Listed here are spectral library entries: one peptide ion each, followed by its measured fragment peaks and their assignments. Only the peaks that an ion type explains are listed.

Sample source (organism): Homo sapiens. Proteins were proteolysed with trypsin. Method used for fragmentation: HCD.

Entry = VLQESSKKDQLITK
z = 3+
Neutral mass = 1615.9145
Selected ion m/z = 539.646
    185.16 : 100 = a2
    694.38 : 73 = y12-NH3++
    702.89 : 44 = y12++
    129.10 : 42 = y1-H2O
    759.43 : 42 = y13++
    248.16 : 36 = y2
    693.88 : 28 = y12-H2O++
    213.16 : 27 = b2
    147.11 : 24 = y1
    638.86 : 24 = y11++
    101.07 : 19 = imm(Q)
    574.33 : 14 = y10++
    242.15 : 12 = internal-LQ
    215.14 : 10 = internal-IT
    717.41 : 10 = y6
    130.09 : 9 = y1-NH3
    845.50 : 9 = y7
    602.38 : 9 = y5
    629.85 : 8 = y11-H2O++
    230.15 : 8 = y2-H2O
    258.11 : 8 = internal-QE
    506.62 : 7 = y13+++
    361.24 : 7 = y3
    240.09 : 4 = internal-QE-H2O
    1147.67 : 3 = y10
    216.13 : 3 = internal-SK
    230.11 : 2 = internal-QE-CO
    900.51 : 2 = b8
$$$$
Certainty: 99%

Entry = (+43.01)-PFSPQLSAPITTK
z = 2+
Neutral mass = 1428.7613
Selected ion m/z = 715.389
    1055.61 : 100 = y10
    288.13 : 98 = b2
    141.07 : 68 = b1
    528.31 : 56 = y10++
    717.41 : 47 = y7
    559.35 : 42 = y5
    375.17 : 34 = b3
    830.50 : 28 = y8
    226.12 : 27 = internal-PQ
    260.14 : 23 = a2
    347.17 : 22 = a3
    113.07 : 21 = a1
    1142.64 : 17 = y11
    630.38 : 16 = y6
    339.20 : 15 = internal-PQL
    349.21 : 13 = y3
    571.82 : 12 = y11++
    147.11 : 12 = y1
    120.08 : 12 = imm(F)
    129.10 : 11 = y1-H2O
    958.56 : 10 = y9
    248.16 : 9 = y2
    562.82 : 9 = y11-H2O++
    357.15 : 9 = b3-H2O
    332.16 : 8 = internal-FSP
    101.07 : 8 = imm(Q)
    520.30 : 7 = y10-NH3++ isotope
    426.23 : 7 = internal-SPQL
    713.36 : 6 = b6
    519.79 : 6 = y10-NH3++
    130.09 : 6 = y1-NH3
    600.28 : 6 = b5
$$$$
Certainty: 99%